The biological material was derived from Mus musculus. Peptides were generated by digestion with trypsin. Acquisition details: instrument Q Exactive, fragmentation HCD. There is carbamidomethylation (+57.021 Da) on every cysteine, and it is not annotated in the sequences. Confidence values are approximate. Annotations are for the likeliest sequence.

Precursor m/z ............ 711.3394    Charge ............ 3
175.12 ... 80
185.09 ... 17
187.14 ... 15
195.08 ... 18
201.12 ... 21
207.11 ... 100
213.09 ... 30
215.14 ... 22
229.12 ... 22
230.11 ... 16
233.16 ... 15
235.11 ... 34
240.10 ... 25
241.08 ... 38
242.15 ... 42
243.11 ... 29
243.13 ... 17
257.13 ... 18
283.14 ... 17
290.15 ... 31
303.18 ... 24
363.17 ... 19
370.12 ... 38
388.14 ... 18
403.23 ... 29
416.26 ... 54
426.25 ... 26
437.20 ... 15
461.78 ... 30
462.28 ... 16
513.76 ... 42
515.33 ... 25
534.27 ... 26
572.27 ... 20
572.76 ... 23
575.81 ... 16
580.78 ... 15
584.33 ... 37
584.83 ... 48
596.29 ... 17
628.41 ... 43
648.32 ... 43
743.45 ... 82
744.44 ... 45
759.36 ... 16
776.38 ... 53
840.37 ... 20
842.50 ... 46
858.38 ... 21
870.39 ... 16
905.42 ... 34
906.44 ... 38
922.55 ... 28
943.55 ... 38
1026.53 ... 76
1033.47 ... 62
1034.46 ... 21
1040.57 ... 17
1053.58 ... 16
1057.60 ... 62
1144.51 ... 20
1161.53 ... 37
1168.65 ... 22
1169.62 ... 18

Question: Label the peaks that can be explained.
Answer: y1+ 175.12, b2-H2O+ 241.08, y2+ 290.15, b3-H2O+ 370.12, b3+ 388.14, y3+ 403.23, y4+ 534.27, y9-H2O++ 572.27, y9-NH3++ 572.76, y5+ 648.32, y6-NH3+ 759.36, y6+ 776.38, b7-H2O+ 840.37, b7+ 858.38, y7+ 905.42, y8+ 1033.47, y9-NH3+ 1144.51, y9+ 1161.53

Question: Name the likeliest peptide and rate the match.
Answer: {"EEELQQTLQQEQNMLDR": "99%"}

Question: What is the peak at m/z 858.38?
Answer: m/z 858.38 is due to b7+, that is, the first 7 residues (EEELQQT), charge 1+.

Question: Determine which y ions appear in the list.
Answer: y1, y2, y3, y4, y5, y6, y7, y8 and y9.